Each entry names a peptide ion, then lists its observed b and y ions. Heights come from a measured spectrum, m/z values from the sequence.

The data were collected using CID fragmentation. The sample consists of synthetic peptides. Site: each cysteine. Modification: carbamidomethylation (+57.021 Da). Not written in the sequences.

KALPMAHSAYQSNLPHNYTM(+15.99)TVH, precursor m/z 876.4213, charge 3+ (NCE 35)
252.118[1] (y4++)
255.145[1] (y2)
271.162[1] (b5++)
313.223[6] (b3)
356.193[3] (y3)
375.210[1] (b7++)
384.173[1] (y6++)
410.276[1] (b4)
418.726[1] (b8++)
441.195[1] (y7++)
454.245[1] (b9++)
503.228[2] (y4)
509.724[3] (y8++)
535.776[3] (b10++)
541.317[3] (b5)
558.251[25] (y9++)
599.805[7] (b11++)
604.276[5] (y5)
612.354[8] (b6)
614.793[2] (y10++)
643.322[4] (b12++)
671.814[2] (y11++)
700.343[16] (b13++)
715.330[3] (y12++)
749.413[12] (b7)
756.885[56] (b14++)
767.339[6] (y6)
779.359[6] (y13++)
805.411[6] (b15++)
836.445[5] (b8)
860.891[7] (y14++)
881.382[5] (y7)
896.410[6] (y15++)
907.482[7] (b9)
930.962[12] (b17++)
939.926[16] (y16++)
1008.455[21] (y17++)
1012.494[11] (b18++)
1018.441[5] (y8)
1043.974[8] (y18++)
1063.018[8] (b19++)
1070.545[6] (b10)
1109.494[5] (y19++)
1115.494[52] (y9)
1136.536[11] (b20++)
1158.020[78] (y20++)
1187.059[12] (b21++)
1198.604[4] (b11)
1214.562[14] (y21++)
1228.578[30] (y10)
1236.594[100] (b22++)
1250.081[2] (y22++)
1285.636[3] (b12)
1342.621[2] (y11)
1399.679[3] (b13)
1429.653[2] (y12)
1512.763[18] (b14)
1557.711[1] (y13)
1609.816[1] (b15)
1720.775[1] (y14)
1746.874[1] (b16)
1860.917[1] (b17)
1878.844[1] (y16)

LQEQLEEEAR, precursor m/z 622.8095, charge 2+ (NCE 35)
175.119[1] (y1)
242.150[26] (b2)
246.156[9] (y2)
371.193[10] (b3)
375.199[9] (y3)
499.251[7] (b4)
502.238[1] (y8++)
504.241[21] (y4)
566.267[7] (y9++)
612.335[13] (b5)
633.284[30] (y5)
741.378[9] (b6)
746.368[24] (y6)
870.420[4] (b7)
874.427[24] (y7)
999.463[5] (b8)
1003.469[100] (y8)
1070.500[3] (b9)
1131.528[1] (y9)

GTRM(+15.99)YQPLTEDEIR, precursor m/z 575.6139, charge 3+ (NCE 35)
175.119[9] (y1)
288.203[19] (y2)
313.142[5] (b5++)
315.178[2] (b3)
331.161[2] (y5++)
377.171[39] (b6++)
381.685[11] (y6++)
417.246[6] (y3)
425.697[26] (b7++)
462.213[7] (b4)
482.239[100] (b8++)
486.753[93] (y8++)
532.273[38] (y4)
532.763[38] (b9++)
597.285[9] (b10++)
625.276[6] (b5)
632.314[2] (y10++)
654.798[4] (b11++)
661.315[30] (y5)
705.832[7] (y11++)
719.319[11] (b12++)
753.335[48] (b6)
762.363[80] (y6)
775.861[9] (b13++)
783.883[3] (y12++)
834.406[3] (y13++)
850.388[2] (b7)
875.447[6] (y7)
963.472[5] (b8)
972.500[51] (y8)
1064.519[1] (b9)

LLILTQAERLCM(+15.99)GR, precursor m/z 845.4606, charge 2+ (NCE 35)
340.259[19] (b3)
379.176[4] (y3)
453.344[22] (b4)
469.221[5] (y7++)
504.739[10] (y8++)
539.206[24] (y4)
554.391[13] (b5)
619.292[22] (y10++)
652.291[42] (y5)
656.376[8] (b11++)
682.450[16] (b6)
729.894[18] (b12++)
732.377[55] (y12++)
753.487[16] (b7)
758.405[21] (b13++)
788.919[30] (y13++)
808.392[100] (y6)
882.529[33] (b8)
1008.471[9] (y8)
1038.631[57] (b9)
1136.530[7] (y9)
1151.715[25] (b10)
1311.745[20] (b11)
1350.662[3] (y11)
1458.781[1] (b12)
1463.746[5] (y12)
1515.802[20] (b13)
1576.830[2] (y13)